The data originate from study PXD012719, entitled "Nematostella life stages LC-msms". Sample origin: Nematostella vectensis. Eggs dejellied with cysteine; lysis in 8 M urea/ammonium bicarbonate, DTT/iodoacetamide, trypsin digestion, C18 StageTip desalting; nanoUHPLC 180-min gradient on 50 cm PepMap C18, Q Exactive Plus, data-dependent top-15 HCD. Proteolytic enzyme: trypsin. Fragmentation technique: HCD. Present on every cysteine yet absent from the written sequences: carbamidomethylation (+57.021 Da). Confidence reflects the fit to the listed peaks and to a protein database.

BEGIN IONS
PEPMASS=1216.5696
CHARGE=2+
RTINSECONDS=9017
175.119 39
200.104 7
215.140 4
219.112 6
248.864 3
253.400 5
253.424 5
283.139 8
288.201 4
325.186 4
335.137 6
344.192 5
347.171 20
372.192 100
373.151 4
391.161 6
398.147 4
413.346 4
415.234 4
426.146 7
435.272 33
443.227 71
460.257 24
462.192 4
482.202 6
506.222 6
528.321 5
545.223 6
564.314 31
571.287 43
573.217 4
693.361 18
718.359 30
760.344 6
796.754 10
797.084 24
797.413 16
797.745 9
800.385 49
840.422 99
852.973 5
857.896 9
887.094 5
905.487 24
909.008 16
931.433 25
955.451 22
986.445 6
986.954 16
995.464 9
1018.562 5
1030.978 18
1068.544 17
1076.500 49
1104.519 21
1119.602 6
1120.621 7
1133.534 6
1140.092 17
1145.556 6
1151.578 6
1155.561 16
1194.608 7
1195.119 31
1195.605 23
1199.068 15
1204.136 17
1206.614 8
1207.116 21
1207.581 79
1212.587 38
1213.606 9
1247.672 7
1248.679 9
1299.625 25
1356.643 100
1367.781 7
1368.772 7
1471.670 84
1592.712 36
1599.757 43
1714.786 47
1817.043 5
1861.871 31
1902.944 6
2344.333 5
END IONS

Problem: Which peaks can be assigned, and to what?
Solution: [(372.192, "b3"), (1356.643, "y12"), (840.422, "y6"), (1471.670, "y13"), (1207.581, "prec-H2O 2+"), (443.227, "b4"), (800.385, "y14 2+"), (1076.500, "b9"), (1714.786, "y15"), (571.287, "b5"), (1599.757, "y14"), (175.119, "y1"), (1212.587, "y10"), (1592.712, "b15"), (435.272, "y3"), (1861.871, "y16"), (564.314, "y4"), (718.359, "b6"), (1299.625, "y11"), (931.433, "y16 2+"), (460.257, "internal-LFAQ"), (955.451, "y7"), (1104.519, "y19 2+"), (347.171, "internal-FAQ"), (1030.978, "y18 2+"), (693.361, "y5"), (1068.544, "y8"), (1155.561, "y9"), (986.954, "y17-NH3 2+"), (857.896, "y15 2+"), (995.464, "y17 2+"), (200.104, "internal-AQ"), (1133.534, "b10"), (986.445, "y17-H2O 2+"), (391.161, "internal-QFD"), (506.222, "internal-FDKD"), (219.112, "internal-FA"), (344.192, "a3"), (415.234, "a4"), (288.201, "y2")]

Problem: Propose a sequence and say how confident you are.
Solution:
1. (-17.03)-QLFAQFDKDGSGSLDFEEFLR (confidence 99%)

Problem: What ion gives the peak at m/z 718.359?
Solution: The ion observed at m/z 718.359 is b6. It represents the first 6 residues (QLFAQF), charge 1+.

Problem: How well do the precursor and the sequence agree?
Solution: The calculated m/z is 1216.5739, so the error is -3.5 ppm.

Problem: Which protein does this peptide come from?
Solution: EF-hand domain-containing protein (NEMVEDRAFT_v1g131227, A7STK5), residues 83 to 103.